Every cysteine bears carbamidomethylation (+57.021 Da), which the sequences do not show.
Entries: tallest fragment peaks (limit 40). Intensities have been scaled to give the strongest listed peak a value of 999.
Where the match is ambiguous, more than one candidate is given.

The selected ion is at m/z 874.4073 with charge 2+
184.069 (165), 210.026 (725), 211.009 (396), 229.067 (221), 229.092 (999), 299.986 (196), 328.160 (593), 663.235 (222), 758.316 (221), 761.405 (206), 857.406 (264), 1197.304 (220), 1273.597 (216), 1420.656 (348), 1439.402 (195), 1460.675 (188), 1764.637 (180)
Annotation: y6 = 758.316 | y7 +V = 857.406 | y11 = 1273.597 | y12 +F = 1420.656 | b2 +NN = 229.092 | b3 +V = 328.160
Putative peptide: NNVFSDTIVHNMNDK, 0.90
Molecular formula: C73H114N22O26S | Theoretical neutral mass: 1746.7995 Da | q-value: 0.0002 | Residues the ladder does not order: S5-I8, H10-K15

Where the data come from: Sample details: organism: Plasmodium falciparum. The protease here was trypsin. The data were collected using HCD fragmentation.